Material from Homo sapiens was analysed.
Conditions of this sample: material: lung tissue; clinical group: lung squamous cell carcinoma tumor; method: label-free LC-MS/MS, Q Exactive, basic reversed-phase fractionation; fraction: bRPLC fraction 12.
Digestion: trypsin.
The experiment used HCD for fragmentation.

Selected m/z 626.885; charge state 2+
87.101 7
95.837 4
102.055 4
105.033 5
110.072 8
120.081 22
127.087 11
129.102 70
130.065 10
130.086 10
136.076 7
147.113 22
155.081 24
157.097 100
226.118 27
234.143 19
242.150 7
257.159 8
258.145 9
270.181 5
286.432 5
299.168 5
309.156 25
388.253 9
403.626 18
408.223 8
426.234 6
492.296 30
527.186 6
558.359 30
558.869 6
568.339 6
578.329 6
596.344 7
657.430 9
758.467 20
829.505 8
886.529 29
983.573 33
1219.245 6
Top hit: (+43.01)-LIPGATVGLLQK
Match confidence: secure, 99%
Calculated mass: 1251.7551 Da
Matched intensity: 74%
Source protein: Integrin beta-6 (ITGB6, P18564)
Protein positions: 344-355
Taxon: Homo sapiens
Neutral mass: 1251.755 Da
Peak annotations:
- b1, 157.097
- a1, 129.102
- y10, 983.573
- y10++, 492.296
- y5, 558.359
- y9, 886.529
- int. PGA, 226.118
- int. PG, 155.081
- y1, 147.113
- y7, 758.467
- int. PG-CO, 127.087
- y1-NH3, 130.086
- y6, 657.430
- y3, 388.253
- y2-NH3, 258.145
- y8, 829.505
- y2-H2O, 257.159
- b6, 596.344
- int. LQ, 242.150
- b6-H2O, 578.329
- a6, 568.339
- int. PGATV, 426.234
- b2, 270.181